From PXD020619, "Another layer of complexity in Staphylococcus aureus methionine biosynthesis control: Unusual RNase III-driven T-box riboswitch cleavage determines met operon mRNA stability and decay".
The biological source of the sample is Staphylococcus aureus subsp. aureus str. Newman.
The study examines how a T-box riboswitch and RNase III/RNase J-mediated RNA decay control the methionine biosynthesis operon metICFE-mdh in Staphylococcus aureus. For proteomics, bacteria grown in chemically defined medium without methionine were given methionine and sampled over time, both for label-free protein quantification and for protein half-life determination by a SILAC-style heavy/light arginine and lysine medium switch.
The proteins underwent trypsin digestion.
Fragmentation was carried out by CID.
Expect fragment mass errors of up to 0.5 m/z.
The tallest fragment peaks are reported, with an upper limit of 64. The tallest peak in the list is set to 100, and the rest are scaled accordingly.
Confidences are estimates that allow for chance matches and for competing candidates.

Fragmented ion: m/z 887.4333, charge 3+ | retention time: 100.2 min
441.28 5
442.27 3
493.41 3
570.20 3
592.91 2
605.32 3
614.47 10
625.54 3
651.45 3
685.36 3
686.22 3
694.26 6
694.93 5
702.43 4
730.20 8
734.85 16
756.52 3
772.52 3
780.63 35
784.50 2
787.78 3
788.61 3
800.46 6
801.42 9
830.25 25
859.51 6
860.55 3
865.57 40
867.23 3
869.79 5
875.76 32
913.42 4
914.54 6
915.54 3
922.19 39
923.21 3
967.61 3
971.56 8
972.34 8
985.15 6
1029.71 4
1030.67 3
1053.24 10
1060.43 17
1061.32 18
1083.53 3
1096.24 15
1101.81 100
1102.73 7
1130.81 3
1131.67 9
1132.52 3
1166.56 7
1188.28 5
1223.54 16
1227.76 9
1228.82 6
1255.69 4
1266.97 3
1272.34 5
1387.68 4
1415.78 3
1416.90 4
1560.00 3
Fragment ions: 1101.81: y20++, 865.57: y16++, 922.19: y17++, 780.63: y14++, 830.25: y15++, 1223.54: y22++, 734.85: y20+++, 614.47: y11++, 1053.24: y19++, 1227.76: y11, 801.42: b7-NH3, 971.56: y18++, 730.20: y13++, 914.54: b8-NH3, 1228.82: y11 iso1, 859.51: y7, 800.46: b7-H2O, 441.28: b4-H2O, 1029.71: y9, 1387.68: y12, 1255.69: b12-H2O, 1415.78: b13-H2O, 651.45: y5, 1266.97: y23++, 1130.81: y10, 860.55: y7 iso1, 915.54: b8-NH3 iso1, 1030.67: y9 iso1, 1560.00: y14
Best candidate: QSNEPYVLAVTAC[Carbamidomethyl]PTGIAHTYMAR[Label:13C(6)15N(4)] (99%)
Chemical formula: C109[13C]6H180N28[15N]4O36S2 | Calculated mass: 2659.2762 Da | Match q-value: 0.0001 | Residues whose order the peaks leave open: N3-E4, G16-I17, A18-H19, T20-R24